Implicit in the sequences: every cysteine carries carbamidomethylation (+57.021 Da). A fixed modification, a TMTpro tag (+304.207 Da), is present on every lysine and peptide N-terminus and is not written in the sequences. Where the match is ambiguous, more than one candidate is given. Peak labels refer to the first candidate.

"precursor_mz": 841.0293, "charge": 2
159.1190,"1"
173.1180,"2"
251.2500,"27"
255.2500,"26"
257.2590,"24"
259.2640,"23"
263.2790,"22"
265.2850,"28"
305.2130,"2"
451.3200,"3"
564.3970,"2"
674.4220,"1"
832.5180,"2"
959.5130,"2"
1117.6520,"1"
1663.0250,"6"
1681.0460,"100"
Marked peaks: 451.3200 -> y1; 564.3970 -> y2; 674.4220 -> b3; 1117.6520 -> b7; 832.5180 -> prec-17^2; 1681.0460 -> prec; 305.2130 -> intact tag
First choice: LQQTTQLIK (prob. 85%)
Precursor mass error: +0.6 ppm; Share of listed intensity explained: 41%; Bonds covered: 3 of 8; Measured neutral mass: 1680.044 Da; Stretches of unproven order: L1-Q3, T4-L7

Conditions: This sample is of Cricetulus griseus origin. The proteins underwent trypsin digestion. Source instrument: timsTOF Pro.